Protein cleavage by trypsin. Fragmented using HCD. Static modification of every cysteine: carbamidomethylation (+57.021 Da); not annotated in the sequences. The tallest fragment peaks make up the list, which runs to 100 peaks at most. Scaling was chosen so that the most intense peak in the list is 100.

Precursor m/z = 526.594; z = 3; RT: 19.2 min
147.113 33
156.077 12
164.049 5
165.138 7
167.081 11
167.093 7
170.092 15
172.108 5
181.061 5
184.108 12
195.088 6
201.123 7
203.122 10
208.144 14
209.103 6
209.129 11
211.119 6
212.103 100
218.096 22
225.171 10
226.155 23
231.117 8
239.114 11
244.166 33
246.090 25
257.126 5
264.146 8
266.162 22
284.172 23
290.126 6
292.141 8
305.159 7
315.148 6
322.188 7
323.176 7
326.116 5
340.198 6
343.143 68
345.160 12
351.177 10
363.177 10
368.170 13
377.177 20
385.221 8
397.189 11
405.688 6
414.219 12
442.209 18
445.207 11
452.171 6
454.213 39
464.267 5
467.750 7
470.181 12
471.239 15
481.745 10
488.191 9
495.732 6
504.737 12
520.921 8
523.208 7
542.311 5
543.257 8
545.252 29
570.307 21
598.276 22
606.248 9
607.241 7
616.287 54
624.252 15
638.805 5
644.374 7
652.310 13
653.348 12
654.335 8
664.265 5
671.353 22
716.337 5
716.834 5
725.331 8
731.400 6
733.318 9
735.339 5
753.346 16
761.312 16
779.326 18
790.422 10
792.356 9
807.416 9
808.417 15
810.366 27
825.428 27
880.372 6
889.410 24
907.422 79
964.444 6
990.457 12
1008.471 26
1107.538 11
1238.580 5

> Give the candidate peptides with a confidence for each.
KPNMVTPGHACTHK
Confidence: very strong

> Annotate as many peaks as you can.
147.11 y1, 167.09 int GH-28, 184.11 y3-18^2+, 195.09 int GH, 201.12 int VT, 203.12 int MV-28, 208.14 b2-18, 209.10 int HA, 209.13 b2-17, 211.12 int TH-28, 212.10 int PN, 218.10 int NM-28, 226.16 b2, 231.12 int MV, 239.11 int TH, 246.09 int NM, 266.16 y2-18, 284.17 y2, 292.14 int PGH, 322.19 b3-18, 340.20 b3, 343.14 int PNM, 345.16 int NMV, 363.18 int PGHA, 368.17 y6-18^2+, 377.18 y6^2+, 385.22 y3, 405.69 y7^2+, 442.21 int PNMV, 445.21 y8-18^2+, 454.21 y8^2+, 470.18 int HACT, 471.24 b4, 481.75 b9^2+, 495.73 y9-18^2+, 504.74 y9^2+, 520.92 precursor-17^3+, 523.21 int PGHAC, 542.31 a5, 543.26 int PNMVT, 545.25 y4, 570.31 b5, 598.28 y5-18, 616.29 y5, 624.25 int PGHACT, 638.81 b12-18^2+, 653.35 b6-18, 654.34 b6-17, 671.35 b6, 716.34 b13^2+, 716.83 y13-17^2+, 735.34 y6-18, 753.35 y6, 792.36 y7-18, 807.42 b8-18, 810.37 y7, 825.43 b8, 889.41 y8-18, 907.42 y8, 990.46 y9-18, 1008.47 y9, 1107.54 y10, 1238.58 y11